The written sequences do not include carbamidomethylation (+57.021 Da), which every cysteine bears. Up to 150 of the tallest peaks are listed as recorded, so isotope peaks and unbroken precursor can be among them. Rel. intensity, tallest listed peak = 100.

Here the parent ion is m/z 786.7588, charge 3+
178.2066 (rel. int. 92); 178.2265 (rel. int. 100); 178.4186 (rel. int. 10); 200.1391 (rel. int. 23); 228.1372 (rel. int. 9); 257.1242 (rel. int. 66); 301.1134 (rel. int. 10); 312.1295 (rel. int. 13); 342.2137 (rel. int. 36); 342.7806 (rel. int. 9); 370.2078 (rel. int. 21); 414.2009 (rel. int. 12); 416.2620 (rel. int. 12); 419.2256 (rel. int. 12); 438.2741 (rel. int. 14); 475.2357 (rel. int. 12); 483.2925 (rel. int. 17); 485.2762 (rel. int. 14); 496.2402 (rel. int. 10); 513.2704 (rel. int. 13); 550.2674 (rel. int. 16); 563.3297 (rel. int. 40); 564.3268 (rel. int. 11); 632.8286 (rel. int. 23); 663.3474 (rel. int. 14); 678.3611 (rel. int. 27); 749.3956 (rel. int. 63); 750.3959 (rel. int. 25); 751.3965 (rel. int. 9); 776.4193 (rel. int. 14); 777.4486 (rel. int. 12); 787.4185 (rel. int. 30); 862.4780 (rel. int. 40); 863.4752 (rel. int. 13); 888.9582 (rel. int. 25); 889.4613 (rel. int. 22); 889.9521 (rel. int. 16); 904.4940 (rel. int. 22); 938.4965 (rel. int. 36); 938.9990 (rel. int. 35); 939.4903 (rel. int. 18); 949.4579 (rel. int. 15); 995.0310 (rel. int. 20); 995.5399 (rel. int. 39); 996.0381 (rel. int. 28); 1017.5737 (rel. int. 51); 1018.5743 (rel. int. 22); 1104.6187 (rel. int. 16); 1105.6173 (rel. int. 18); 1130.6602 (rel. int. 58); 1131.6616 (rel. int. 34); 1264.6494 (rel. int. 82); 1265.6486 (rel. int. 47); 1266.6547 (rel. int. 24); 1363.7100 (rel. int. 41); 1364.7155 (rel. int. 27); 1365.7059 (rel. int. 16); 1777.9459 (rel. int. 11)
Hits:
1) AANILVGENLVCK(gg)IADFGLAR, 99%
Modifications: a diglycine remnant of ubiquitin on K13; Chemical formula: C103H172N30O31S; Explained intensity: 55%; Cleavages seen: 12 of 20; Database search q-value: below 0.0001; From protein: Tyrosine-protein kinase Yes (YES1, P07947); Location: 399-419; Organism: Homo sapiens; Neutral mass: 2357.255 Da; Order taken from the database: A1-N3, G7-L10, G18-R21
Peak annotations: 1264.6494 is y10+, 257.1242 is b3+, 749.3956 is y7+, 1265.6486 is y10+ iso1, 1363.7100 is y11+, 862.4780 is y8+, 563.3297 is y5+, 995.5399 is b10+, 938.4965 is y16++, 342.2137 is y3-NH3+, 938.9990 is y16++ iso1, 678.3611 is y6+, 1364.7155 is y11+ iso1, 888.9582 is y15++, 750.3959 is y7+ iso1, 1266.6547 is y10+ iso2, 632.8286 is y10++, 889.4613 is y15++ iso1, 370.2078 is b4+, 995.0310 is y17++, 1105.6173 is y9+ iso1, 483.2925 is b5+, 1104.6187 is y9+, 863.4752 is y8+ iso1, 416.2620 is y4+, 414.2009 is internal-GENL, 1777.9459 is b16-H2O+, 301.1134 is internal-GEN, 751.3965 is y7+ iso2
Likely also present: GGSQILLQLLMNASK/2 at m/z 786.94, with 419.2256 is y4+, 550.2674 is y5+, 663.3474 is y6+, 904.4940 is y8+, 1017.5737 is y9+, 1130.6602 is y10+

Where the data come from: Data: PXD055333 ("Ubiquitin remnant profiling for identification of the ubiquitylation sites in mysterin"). organism=Homo sapiens. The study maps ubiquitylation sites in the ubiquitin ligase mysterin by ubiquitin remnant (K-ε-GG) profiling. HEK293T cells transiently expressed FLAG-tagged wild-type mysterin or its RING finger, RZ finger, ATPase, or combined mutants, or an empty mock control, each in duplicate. Conditions of this sample: strain: HEK293T; material: cells; genotype: mysterin ATPase mutant (K2426A/K2775A) overexpression; extract: K-ε-GG ubiquitin remnant peptide enrichment. The protease used was trypsin. MS instrument: Orbitrap Fusion Lumos | fragmentation: HCD.